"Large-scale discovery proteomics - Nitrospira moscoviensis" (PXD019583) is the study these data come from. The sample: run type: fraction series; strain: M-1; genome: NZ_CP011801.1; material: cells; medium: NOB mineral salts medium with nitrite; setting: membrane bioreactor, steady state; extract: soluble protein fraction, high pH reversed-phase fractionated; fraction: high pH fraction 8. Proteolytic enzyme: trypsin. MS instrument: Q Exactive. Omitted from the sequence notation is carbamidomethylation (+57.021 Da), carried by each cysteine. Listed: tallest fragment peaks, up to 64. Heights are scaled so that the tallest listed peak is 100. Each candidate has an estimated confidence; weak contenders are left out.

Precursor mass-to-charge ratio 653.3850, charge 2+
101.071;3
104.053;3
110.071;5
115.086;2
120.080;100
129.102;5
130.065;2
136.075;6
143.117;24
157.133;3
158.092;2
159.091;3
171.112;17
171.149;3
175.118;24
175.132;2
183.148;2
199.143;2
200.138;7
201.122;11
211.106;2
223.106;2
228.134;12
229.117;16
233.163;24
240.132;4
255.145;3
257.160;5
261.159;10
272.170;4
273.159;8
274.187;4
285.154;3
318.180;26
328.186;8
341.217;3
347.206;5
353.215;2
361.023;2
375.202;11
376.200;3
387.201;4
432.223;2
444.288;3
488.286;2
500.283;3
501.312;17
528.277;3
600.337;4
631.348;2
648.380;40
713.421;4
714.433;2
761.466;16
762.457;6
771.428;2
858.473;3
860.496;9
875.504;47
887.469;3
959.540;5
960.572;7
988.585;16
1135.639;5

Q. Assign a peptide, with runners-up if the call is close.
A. GIFINIFGGIVR, 0.99

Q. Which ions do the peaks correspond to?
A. 175.118 (y1 +R), 274.187 (y2 +V), 444.288 (y4 +GI), 501.312 (y5 +G), 648.380 (y6 +F), 761.466 (y7 +I), 875.504 (y8 +N), 988.585 (y9 +I), 171.112 (b2 +GI), 318.180 (b3 +F), 158.092 (y1-NH3), 257.160 (y2-NH3), 631.348 (y6-NH3), 858.473 (y8-NH3), 528.277 (b5-NH3), 143.117 (a2), 200.138 (int(IN-CO)), 228.134 (int(IN)), 233.163 (int(IF-CO)), 261.159 (int(IF)), 341.217 (int(INI)), 375.202 (int(FIN)), 432.223 (int(NIFG)), 488.286 (int(IFIN)), 120.080 (immonium F)

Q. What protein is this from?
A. Succinate--CoA ligase [ADP-forming] subunit beta (sucC, A0A0K2G945), residues 316 to 327.